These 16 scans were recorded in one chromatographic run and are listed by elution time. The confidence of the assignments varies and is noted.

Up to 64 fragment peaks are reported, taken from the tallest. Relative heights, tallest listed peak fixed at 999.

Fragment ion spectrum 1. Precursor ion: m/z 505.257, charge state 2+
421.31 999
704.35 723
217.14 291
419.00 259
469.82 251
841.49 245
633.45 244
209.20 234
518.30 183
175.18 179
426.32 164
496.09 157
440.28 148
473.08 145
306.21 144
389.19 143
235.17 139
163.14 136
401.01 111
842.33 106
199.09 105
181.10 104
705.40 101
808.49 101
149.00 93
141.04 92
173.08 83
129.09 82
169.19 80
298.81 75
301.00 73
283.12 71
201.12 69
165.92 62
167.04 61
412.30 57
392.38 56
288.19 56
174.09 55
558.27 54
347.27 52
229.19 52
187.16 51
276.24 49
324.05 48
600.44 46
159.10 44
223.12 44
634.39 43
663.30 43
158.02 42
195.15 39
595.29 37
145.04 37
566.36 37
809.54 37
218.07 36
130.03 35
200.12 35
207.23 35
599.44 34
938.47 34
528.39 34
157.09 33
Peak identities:
- 141.04: a2
- 157.09: y1-H2O
- 169.19: b2
- 175.18: y1
- 276.24: y2
- 288.19: b3-H2O
- 306.21: b3
- 389.19: y3
- 421.31: y7 2+
- 469.82: y8 2+
- 518.30: y4
- 633.45: y5
- 634.39: y5 isotope
- 704.35: y6
- 705.40: y6 isotope
- 841.49: y7
- 842.33: y7 isotope
- 938.47: y8
Possible peptides:
#1 APHADEITR - 99%
Modifications: none
Observed mass: 1008.499 Da

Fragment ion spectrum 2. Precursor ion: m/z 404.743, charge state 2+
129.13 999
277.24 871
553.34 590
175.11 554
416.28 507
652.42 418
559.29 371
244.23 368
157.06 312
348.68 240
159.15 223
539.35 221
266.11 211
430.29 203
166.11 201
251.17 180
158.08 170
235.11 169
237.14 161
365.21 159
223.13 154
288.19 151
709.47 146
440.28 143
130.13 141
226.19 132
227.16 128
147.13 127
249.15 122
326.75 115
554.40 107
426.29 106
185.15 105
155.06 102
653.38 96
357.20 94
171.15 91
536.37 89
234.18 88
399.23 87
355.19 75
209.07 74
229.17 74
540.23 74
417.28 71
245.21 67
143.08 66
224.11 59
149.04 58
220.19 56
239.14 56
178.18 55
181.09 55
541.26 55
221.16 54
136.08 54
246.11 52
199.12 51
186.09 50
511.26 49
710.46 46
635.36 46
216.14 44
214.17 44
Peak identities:
- 129.13: a2
- 157.06: b2
- 175.11: y1
- 277.24: y4 2+
- 288.19: y2
- 326.75: y5 2+
- 365.21: a4
- 399.23: y3-NH3
- 416.28: y3
- 417.28: y3 isotope
- 553.34: y4
- 554.40: y4 isotope
- 635.36: y5-NH3
- 652.42: y5
- 653.38: y5 isotope
Possible peptides:
#1 GVVHQLR - 99%
Modifications: none
Observed mass: 807.471 Da

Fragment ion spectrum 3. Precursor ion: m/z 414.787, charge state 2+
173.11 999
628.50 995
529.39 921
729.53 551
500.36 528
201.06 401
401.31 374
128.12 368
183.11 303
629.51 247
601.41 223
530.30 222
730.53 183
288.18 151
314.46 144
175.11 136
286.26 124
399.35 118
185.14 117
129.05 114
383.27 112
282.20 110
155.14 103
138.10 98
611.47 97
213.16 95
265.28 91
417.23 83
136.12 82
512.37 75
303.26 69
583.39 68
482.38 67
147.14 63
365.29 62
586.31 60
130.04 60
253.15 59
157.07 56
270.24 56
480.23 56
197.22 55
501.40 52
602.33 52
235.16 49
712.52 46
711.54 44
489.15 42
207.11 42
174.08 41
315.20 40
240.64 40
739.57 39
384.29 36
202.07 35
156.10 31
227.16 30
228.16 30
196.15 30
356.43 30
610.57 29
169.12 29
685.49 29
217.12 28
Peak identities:
- 147.14: y1
- 173.11: a2
- 183.11: b2-H2O
- 201.06: b2
- 265.28: y4 2+
- 282.20: b3-H2O
- 286.26: y2-NH3
- 303.26: y2
- 399.35: y3-NH3
- 512.37: y4-NH3
- 529.39: y4
- 530.30: y4 isotope
- 611.47: y5-NH3
- 628.50: y5
- 629.51: y5 isotope
- 711.54: y6-H2O
- 712.52: y6-NH3
- 729.53: y6
- 730.53: y6 isotope
Possible peptides:
#1 VTVIIRK - 99%
Modifications: none
Observed mass: 827.559 Da

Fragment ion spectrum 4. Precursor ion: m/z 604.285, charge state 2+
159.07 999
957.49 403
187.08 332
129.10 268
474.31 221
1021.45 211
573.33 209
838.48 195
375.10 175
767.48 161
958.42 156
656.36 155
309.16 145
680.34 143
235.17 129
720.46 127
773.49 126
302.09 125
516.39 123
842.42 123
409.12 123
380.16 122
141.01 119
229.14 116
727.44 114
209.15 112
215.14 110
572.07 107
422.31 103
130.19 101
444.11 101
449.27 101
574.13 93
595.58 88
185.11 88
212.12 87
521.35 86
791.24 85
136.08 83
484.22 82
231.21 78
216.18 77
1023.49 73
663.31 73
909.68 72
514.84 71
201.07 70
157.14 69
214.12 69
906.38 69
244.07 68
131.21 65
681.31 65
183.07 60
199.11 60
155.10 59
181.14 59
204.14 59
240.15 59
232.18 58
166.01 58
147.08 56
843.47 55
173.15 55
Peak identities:
- 157.14: y1-H2O
- 159.07: a2
- 187.08: b2
- 302.09: b3
- 375.10: y3
- 474.31: y4
- 573.33: y5
- 574.13: y5 isotope
- 720.46: y6
- 906.38: y8
- 1021.45: y9
Possible peptides:
#1 SVDDAM(+15.99)VVAER - 99%
Modifications: oxidation on M6
Observed mass: 1206.555 Da

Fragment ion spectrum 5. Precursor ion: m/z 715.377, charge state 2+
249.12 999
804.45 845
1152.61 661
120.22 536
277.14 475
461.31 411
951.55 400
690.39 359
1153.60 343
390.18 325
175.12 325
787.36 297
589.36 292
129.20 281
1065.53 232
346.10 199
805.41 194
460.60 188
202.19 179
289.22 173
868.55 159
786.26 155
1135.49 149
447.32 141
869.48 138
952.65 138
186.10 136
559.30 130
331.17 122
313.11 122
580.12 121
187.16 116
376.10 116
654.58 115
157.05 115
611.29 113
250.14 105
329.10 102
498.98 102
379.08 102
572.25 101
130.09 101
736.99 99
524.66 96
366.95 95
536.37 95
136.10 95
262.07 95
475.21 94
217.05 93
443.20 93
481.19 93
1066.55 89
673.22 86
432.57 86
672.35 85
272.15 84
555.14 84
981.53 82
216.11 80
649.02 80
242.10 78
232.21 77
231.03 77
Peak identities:
- 120.22: a1
- 157.05: y1-H2O
- 175.12: y1
- 249.12: a2
- 262.07: y2
- 277.14: b2
- 376.10: b3
- 447.32: b4
- 787.36: y7
Possible peptides:
#1 M(+15.99)EVAVPQVNIASR - 98%
Modifications: oxidation on M1
Observed mass: 1428.739 Da

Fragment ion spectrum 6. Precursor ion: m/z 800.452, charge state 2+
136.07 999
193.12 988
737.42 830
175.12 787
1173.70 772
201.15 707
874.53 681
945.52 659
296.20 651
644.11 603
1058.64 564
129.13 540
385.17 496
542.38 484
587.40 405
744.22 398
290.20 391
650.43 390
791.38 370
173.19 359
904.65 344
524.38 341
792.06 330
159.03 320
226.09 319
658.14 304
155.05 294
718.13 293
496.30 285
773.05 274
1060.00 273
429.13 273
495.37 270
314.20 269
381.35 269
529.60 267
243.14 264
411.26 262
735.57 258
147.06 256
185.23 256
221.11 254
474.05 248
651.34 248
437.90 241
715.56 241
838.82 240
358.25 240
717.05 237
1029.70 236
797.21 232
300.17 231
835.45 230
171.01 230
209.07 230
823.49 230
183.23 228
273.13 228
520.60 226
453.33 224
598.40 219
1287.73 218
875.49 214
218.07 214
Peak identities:
- 173.19: a2
- 175.12: y1
- 183.23: b2-H2O
- 201.15: b2
- 296.20: b3-H2O
- 314.20: b3
- 385.17: y3
- 437.90: y7 2+
- 495.37: y4-H2O
- 496.30: y4-NH3
- 524.38: b5-H2O
- 542.38: b5
- 587.40: y10 2+
- 644.11: y11 2+
- 650.43: y5
- 737.42: y6
- 744.22: y13 2+
- 791.38: p-H2O 2+
- 874.53: y7
- 875.49: y7 isotope
- 945.52: y8
- 1058.64: y9
- 1173.70: y10
Possible peptides:
#1 LSIIDIAHSHQPLR - 99%
Modifications: none
Observed mass: 1598.889 Da

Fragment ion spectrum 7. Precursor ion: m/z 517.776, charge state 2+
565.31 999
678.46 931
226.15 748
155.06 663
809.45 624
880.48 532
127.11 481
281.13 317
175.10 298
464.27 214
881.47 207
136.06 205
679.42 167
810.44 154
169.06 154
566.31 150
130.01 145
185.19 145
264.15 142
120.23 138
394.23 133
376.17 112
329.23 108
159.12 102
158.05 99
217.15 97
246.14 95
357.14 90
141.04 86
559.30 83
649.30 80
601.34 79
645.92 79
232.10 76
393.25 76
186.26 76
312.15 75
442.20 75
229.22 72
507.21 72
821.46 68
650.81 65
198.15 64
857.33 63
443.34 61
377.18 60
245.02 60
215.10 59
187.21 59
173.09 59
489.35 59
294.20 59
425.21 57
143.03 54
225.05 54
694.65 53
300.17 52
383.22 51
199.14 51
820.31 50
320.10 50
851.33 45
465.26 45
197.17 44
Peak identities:
- 120.23: immonium F
- 127.11: a2
- 155.06: b2
- 158.05: y1-NH3
- 175.10: y1
- 198.15: a3
- 226.15: b3
- 229.22: y2-NH3
- 246.14: y2
- 329.23: a4
- 357.14: b4
- 376.17: y3-NH3
- 393.25: y3
- 464.27: y4
- 465.26: y4 isotope
- 489.35: y9 2+
- 565.31: y5
- 566.31: y5 isotope
- 678.46: y6
- 679.42: y6 isotope
- 809.45: y7
- 810.44: y7 isotope
- 880.48: y8
- 881.47: y8 isotope
Possible peptides:
#1 GPAMITAFAR - 99%
Modifications: none
Observed mass: 1033.537 Da

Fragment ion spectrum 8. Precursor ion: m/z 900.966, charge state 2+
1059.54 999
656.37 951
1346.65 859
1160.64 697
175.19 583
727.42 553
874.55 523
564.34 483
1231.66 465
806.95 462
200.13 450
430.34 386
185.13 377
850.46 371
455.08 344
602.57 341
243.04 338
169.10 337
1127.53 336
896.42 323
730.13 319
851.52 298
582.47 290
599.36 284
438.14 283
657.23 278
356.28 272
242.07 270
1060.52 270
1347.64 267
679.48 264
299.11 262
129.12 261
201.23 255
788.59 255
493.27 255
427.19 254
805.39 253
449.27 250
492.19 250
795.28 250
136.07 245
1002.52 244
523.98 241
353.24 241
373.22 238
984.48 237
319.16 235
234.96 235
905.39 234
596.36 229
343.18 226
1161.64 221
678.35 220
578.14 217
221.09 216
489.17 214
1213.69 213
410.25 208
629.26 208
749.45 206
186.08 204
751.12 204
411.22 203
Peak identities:
- 175.19: y1
- 299.11: b3
- 356.28: b4
- 427.19: a5
- 430.34: y4
- 656.37: y6
- 657.23: y6 isotope
- 727.42: y7
- 874.55: y8
- 1002.52: y9
- 1059.54: y10
- 1060.52: y10 isotope
- 1127.53: b12-H2O
- 1160.64: y11
- 1161.64: y11 isotope
- 1213.69: y12-H2O
- 1231.66: y12
- 1346.65: y13
- 1347.64: y13 isotope
Possible peptides:
#1 LGQGVDATGQFAPEALAR - 99%
Modifications: none
Observed mass: 1799.917 Da

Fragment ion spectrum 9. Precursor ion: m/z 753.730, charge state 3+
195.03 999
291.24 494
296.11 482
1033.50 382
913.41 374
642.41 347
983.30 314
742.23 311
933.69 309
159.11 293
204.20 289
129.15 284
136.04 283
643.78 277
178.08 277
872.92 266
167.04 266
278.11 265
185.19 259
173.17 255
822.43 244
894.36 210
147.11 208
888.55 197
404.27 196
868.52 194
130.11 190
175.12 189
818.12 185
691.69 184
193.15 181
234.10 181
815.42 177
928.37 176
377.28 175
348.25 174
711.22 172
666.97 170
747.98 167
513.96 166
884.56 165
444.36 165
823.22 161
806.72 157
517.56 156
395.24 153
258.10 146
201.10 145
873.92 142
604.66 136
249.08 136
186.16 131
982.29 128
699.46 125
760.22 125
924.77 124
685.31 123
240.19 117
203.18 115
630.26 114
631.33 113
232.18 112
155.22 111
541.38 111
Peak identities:
- 129.15: y1-H2O
- 136.04: immonium Y
- 147.11: y1
- 167.04: a2
- 195.03: b2
- 204.20: y2
- 278.11: b3-H2O
- 291.24: y3
- 296.11: b3
- 377.28: b4-H2O
- 395.24: b4
- 404.27: y4
- 630.26: y6
- 742.23: b7
- 747.98: p-H2O 3+
- 888.55: y8-H2O
- 928.37: b9 or b17 2+
- 1033.50: y19 2+
Possible peptides:
#1 GHTVFAEGEPGDRLYIIISGK - 99%
Modifications: none
Observed mass: 2258.168 Da

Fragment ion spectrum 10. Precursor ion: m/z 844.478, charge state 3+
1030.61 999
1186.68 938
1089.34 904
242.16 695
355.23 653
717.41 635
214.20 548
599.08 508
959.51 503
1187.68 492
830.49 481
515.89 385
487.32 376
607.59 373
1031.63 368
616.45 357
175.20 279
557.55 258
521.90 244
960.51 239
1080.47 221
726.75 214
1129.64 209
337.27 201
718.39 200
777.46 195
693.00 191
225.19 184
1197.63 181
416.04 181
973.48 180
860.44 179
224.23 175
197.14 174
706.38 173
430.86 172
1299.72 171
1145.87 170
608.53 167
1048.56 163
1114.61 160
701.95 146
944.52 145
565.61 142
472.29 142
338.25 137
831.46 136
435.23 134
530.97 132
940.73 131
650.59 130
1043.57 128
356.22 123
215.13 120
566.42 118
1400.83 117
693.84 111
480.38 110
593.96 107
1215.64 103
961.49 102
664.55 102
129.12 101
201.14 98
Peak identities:
- 175.20: y1
- 214.20: a2
- 224.23: b2-H2O
- 225.19: b2-NH3
- 242.16: b2
- 337.27: b3-H2O
- 355.23: b3
- 356.22: b3 isotope
- 416.04: y7 2+
- 435.23: b4-NH3
- 480.38: y8 2+
- 487.32: y4
- 515.89: y9 2+
- 530.97: b10 2+
- 593.96: y11 2+
- 616.45: y5
- 650.59: y12 2+
- 664.55: b13-H2O 2+ or y19-H2O 3+
- 693.00: b14-H2O 2+
- 701.95: b14 2+
- 717.41: y6
- 718.39: y6 isotope
- 830.49: y7
- 831.46: y7 isotope
- 940.73: y18 2+
- 944.52: b9-NH3
- 959.51: y8
- 960.51: y8 isotope
- 1030.61: y9
- 1031.63: y9 isotope
- 1043.57: b10-NH3
- 1089.34: y21 2+
- 1114.61: b11-NH3
- 1129.64: y10
- 1145.87: y22 2+
- 1186.68: y11
- 1187.68: y11 isotope
- 1215.64: b12-NH3
- 1299.72: y12
- 1400.83: y13
Possible peptides:
#1 QLLPAEHTAVATIGVAELTEAIKR - 99%
Modifications: none
Observed mass: 2530.412 Da

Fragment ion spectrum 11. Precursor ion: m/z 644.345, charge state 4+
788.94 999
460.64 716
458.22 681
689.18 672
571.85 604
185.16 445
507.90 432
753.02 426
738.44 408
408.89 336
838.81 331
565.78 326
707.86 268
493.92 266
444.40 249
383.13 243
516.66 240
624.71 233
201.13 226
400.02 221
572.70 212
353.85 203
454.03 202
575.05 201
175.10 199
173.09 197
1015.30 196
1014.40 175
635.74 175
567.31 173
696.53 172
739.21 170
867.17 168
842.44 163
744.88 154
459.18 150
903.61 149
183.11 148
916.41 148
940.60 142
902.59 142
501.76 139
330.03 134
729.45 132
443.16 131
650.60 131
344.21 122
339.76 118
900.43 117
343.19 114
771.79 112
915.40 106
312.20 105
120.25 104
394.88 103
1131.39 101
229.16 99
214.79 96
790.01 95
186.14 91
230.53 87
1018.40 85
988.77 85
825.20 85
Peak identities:
- 175.10: y1
- 185.16: a2
- 312.20: y2
- 383.13: y3 or b4
- 454.03: y4
- 565.78: b11 2+
- 567.31: y5
- 707.86: b20 3+
- 753.02: b14 2+
- 900.43: y8
- 916.41: y17 2+
Possible peptides:
#1 LVGLHSHIGSQIFDVAGFEIAAHR - 99%
Modifications: none
Observed mass: 2573.351 Da

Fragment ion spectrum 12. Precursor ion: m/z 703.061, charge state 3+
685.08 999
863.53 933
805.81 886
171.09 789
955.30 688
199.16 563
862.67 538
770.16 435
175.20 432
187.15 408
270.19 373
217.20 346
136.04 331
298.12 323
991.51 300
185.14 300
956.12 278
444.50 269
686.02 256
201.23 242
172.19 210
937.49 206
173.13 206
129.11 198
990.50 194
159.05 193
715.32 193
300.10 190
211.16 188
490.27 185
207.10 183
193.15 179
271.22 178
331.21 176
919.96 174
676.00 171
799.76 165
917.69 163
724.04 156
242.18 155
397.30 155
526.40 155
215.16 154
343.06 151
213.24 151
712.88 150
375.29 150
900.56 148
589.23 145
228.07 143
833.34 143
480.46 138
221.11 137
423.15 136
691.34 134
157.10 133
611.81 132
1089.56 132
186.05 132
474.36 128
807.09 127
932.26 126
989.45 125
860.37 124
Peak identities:
- 157.10: y1-H2O
- 171.09: a2
- 175.20: y1
- 199.16: b2
- 242.18: a3
- 270.19: b3
- 331.21: y2
- 685.08: y12 2+
- 770.16: y14 2+
- 805.81: y15 2+
- 919.96: y17 2+
- 955.30: y18 2+
Possible peptides:
#1 VVALDAGLPITVPGMQVDRR - 90%
Modifications: none
Observed mass: 2106.161 Da

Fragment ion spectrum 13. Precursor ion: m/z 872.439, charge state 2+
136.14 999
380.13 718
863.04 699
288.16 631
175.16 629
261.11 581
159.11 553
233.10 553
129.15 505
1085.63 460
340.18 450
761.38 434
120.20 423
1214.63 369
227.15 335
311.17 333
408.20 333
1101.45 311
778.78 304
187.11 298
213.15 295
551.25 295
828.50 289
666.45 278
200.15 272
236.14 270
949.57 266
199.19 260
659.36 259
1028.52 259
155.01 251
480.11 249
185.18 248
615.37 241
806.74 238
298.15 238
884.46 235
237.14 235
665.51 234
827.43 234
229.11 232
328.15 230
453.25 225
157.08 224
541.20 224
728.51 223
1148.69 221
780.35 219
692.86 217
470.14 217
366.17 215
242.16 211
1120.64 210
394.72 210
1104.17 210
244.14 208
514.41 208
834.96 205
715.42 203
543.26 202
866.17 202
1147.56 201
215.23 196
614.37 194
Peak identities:
- 120.20: immonium F
- 157.08: a2 or y1-H2O
- 159.11: immonium W
- 175.16: y1
- 185.18: b2
- 288.16: y2
- 543.26: y10 2+
- 659.36: b6
- 761.38: y6
- 780.35: y14 2+
- 1028.52: y9
- 1085.63: y10
- 1214.63: y11
Possible peptides:
#1 ALPTFEGPGLGDWDLR - 90%
Modifications: none
Observed mass: 1742.863 Da

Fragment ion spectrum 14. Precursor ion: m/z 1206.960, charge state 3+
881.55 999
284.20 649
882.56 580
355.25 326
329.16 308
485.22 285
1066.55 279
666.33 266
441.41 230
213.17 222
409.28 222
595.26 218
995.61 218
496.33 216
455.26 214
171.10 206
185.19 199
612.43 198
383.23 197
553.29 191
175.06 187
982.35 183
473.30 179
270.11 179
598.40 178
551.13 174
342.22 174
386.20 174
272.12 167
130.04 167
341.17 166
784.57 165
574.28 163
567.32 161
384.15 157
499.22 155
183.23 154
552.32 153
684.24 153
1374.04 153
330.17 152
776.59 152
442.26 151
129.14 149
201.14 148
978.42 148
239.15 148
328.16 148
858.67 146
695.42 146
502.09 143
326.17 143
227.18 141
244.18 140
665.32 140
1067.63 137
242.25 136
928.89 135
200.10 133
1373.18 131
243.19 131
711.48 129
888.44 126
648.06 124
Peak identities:
- 129.14: y1-H2O
- 130.04: y1-NH3
- 171.10: b2
- 284.20: b3
- 355.25: a4
- 383.23: b4
- 441.41: y9 2+
- 455.26: y5-H2O
- 473.30: y5
- 574.28: y6
- 595.26: b6-NH3
- 612.43: b6
- 711.48: b7
- 784.57: y8
- 881.55: y9
- 882.56: y9 isotope
- 995.61: y10
- 1066.55: y11
- 1067.63: y11 isotope
- 1373.18: y29 2+
Possible peptides:
#1 IGLVNDVYDDAEASLAAAHATAAEIAANPPLTVAGVK - 90%
Modifications: none
Observed mass: 3617.858 Da

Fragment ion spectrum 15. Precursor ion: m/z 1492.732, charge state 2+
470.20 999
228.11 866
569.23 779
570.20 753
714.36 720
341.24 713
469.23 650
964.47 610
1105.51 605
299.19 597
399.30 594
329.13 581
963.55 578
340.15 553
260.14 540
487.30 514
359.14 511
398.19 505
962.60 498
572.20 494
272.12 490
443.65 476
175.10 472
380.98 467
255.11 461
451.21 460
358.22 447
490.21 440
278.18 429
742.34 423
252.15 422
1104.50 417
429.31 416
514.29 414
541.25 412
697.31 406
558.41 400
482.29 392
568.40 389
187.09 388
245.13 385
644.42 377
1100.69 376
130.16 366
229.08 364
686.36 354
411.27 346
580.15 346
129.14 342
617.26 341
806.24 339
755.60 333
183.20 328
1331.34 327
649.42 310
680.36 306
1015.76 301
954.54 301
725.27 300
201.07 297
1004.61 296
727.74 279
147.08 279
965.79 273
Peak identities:
- 129.14: b2 or y1-H2O
- 147.08: y1
- 228.11: b3
- 260.14: y2-H2O
- 278.18: y2
- 299.19: b4
- 469.23: b6-H2O
- 487.30: b6
- 490.21: y4
- 714.36: b8
- 962.60: y8
- 965.79: y17 2+
Possible peptides:
#1 AGVASTVQPADGEVPEGDNLDPLFDVLMK - 90%
Modifications: none
Observed mass: 2983.449 Da

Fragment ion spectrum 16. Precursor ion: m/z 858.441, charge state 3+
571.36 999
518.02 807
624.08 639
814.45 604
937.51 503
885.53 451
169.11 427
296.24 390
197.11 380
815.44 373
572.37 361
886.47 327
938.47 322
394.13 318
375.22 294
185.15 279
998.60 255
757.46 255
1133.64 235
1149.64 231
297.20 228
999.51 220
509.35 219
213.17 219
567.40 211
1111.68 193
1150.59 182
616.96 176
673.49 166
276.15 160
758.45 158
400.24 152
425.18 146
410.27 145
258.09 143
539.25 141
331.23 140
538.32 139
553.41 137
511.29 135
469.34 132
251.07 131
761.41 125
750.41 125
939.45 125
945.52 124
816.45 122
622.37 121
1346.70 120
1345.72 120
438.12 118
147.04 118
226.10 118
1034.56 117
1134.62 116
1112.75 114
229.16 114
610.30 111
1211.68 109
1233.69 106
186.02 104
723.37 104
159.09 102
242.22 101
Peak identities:
- 251.07: a2
- 331.23: y3
- 394.13: b3
- 761.41: y7
- 945.52: y9
Possible peptides:
#1 DYDIIIGDLQTGPLNAITDVDGVR - 60%
Observed mass: 2572.301 Da

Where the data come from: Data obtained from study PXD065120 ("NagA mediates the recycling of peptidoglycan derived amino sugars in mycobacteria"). Species: Mycolicibacterium smegmatis. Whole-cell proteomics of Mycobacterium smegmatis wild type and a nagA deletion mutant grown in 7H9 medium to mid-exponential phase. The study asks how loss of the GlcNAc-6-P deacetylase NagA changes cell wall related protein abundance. Digestion was done with trypsin. Data were collected on Orbitrap Fusion. Fragment masses are of low resolution, good to about 0.5 m/z.